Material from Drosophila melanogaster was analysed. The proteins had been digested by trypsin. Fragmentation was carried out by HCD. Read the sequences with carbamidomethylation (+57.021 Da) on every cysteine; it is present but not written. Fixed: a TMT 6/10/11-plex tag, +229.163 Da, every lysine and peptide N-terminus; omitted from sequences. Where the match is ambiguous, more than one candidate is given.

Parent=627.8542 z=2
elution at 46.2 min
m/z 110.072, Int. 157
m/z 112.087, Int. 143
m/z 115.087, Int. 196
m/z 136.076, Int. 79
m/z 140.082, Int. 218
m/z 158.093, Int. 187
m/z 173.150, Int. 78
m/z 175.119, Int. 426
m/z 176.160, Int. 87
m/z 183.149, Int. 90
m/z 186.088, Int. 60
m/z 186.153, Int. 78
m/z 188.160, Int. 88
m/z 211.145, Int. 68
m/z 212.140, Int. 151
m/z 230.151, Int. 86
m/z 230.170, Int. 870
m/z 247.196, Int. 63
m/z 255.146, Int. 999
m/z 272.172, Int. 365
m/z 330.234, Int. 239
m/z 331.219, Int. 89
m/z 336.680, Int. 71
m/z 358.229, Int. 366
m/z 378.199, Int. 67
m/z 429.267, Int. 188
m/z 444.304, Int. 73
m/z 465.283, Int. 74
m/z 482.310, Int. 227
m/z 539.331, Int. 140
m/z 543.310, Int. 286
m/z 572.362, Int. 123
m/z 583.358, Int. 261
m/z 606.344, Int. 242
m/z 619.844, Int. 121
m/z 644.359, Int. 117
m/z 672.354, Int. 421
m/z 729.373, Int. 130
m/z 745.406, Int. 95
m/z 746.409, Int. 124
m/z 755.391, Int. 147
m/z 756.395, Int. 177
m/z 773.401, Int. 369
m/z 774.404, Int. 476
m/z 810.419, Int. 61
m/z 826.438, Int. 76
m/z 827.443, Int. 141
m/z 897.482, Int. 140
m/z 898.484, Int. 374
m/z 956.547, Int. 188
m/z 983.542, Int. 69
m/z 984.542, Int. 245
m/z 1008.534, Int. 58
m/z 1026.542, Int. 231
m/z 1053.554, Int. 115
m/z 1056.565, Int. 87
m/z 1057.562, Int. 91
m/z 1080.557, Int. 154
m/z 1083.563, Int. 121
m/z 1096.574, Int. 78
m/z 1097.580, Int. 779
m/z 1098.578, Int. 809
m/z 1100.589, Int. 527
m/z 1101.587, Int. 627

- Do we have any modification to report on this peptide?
  No modifications to list.

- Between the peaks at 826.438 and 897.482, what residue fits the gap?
  The gap equals 71.044 and corresponds to alanine (A), which has a residue mass of 71.037.

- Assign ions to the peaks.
  175.119,y1 +R
272.172,y2 +P
482.310,y4 +PL
583.358,y5 +T
826.438,y7 +NE
897.482,y8 +A
358.229,b1 +Q
429.267,b2 +A
543.310,b3 +N
672.354,b4 +E
773.401,b5 +T
983.542,b7 +PL
158.093,y1-NH3
255.146,y2-NH3
465.283,y4-NH3
755.391,b5-H2O
330.234,a1
644.359,a4
745.406,a5
112.087,immonium R-NH3
230.170,cleaved tag

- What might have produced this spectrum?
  {"QANETPLPR": "99%"}

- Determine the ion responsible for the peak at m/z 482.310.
  m/z 482.310 = y4; the last 4 residues (PLPR), charge 1+.

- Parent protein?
  Isoform B of Pyruvate dehydrogenase E1 component subunit beta, mitochondrial (Pdhb, Q7K5K3-2), residues 246 to 254.

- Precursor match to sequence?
  The calculated m/z comes out at 627.8538, for an error of +0.6 ppm.

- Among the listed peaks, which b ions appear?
  b1, b2, b3, b4, b5 and b7.